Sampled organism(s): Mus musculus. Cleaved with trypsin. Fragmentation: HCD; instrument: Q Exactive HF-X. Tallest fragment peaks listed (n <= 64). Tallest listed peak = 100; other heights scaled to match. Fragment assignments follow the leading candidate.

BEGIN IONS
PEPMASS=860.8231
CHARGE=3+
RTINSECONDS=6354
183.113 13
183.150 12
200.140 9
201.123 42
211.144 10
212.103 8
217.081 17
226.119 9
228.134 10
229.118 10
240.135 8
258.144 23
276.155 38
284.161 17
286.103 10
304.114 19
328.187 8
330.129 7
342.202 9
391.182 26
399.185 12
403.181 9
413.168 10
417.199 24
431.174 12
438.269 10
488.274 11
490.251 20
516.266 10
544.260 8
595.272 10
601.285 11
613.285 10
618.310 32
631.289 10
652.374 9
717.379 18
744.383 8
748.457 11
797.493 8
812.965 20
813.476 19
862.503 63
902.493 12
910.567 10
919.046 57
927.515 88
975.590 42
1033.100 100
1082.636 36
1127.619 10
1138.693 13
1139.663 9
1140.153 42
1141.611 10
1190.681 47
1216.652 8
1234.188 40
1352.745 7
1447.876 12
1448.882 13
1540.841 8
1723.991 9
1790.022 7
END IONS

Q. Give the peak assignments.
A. 183.113 is b2-H2O; 183.150 is int(LP-CO); 200.140 is int(VQ-CO); 201.123 is b2; 211.144 is int(LP); 217.081 is int(TD); 228.134 is int(VQ); 229.118 is int(DL); 258.144 is y2-H2O; 276.155 is y2; 284.161 is b3-H2O; 286.103 is int(STD-H2O); 304.114 is int(STD); 328.187 is int(VDL); 330.129 is int(DVD); 342.202 is int(DLI); 391.182 is y3; 399.185 is b4-H2O; 403.181 is int(STDV); 417.199 is b4; 431.174 is int(TDVD); 438.269 is int(PLVQ); 488.274 is a5; 490.251 is y4; 516.266 is b5; 601.285 is y5-NH3; 613.285 is b6-H2O; 618.310 is y5; 631.289 is b6; 717.379 is y6; 744.383 is b7; 812.965 is y14^2; 862.503 is y15^2; 919.046 is y16^2; 927.515 is y8; 975.590 is y17^2; 1033.100 is y18^2; 1082.636 is y19^2; 1127.619 is y10; 1140.153 is y20^2; 1190.681 is y21^2; 1234.188 is y22^2; 1723.991 is y15

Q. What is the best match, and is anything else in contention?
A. LSTDVDLIVEVLRSLPLVQVDEK [99%]

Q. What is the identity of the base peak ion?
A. mz=1033.100; ion=y18^2; description=the last 18 residues (DLIVEVLRSLPLVQVDEK), charge 2+